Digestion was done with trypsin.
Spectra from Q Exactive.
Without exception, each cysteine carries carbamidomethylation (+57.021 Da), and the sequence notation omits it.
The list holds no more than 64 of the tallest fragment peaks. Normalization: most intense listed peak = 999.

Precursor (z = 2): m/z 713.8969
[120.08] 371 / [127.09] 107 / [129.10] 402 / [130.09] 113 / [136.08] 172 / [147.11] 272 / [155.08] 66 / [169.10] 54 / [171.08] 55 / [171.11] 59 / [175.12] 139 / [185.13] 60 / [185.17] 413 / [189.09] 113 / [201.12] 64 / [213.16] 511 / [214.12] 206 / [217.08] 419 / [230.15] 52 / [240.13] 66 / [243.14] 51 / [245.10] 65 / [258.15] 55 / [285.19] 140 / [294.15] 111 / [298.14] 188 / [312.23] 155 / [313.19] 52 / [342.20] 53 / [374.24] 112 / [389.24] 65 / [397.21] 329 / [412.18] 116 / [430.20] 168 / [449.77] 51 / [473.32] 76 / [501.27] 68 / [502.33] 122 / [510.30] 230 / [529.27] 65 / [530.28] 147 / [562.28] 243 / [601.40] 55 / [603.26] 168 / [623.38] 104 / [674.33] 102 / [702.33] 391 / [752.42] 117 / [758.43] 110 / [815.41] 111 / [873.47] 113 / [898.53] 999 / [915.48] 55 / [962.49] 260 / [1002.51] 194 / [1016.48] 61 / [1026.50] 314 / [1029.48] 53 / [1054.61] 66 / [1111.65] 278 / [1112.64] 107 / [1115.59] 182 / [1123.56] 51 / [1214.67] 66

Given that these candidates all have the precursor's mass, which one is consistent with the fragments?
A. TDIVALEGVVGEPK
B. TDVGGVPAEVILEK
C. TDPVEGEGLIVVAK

Option B. The b and y ions that match come to 2 for A, 11 for B and 2 for C.

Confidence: 0.99
What each peak is: 898.53 y8 | 217.08 b2 | 129.10 y1-H2O | 397.21 internal-VPAE | 1111.65 y11 | 147.11 y1 | 510.30 internal-PAEVI | 214.12 internal-VGG | 298.14 b3-H2O | 430.20 b5 | 502.33 y4 | 412.18 b5-H2O | 189.09 a2 | 130.09 y1-NH3 | 623.38 internal-PAEVIL | 501.27 a6 | 1054.61 y10 | 389.24 y3 | 529.27 b6 | 601.40 y5 | 258.15 y2-H2O | 342.20 internal-EVI | 313.19 internal-VGGV | 449.77 y8++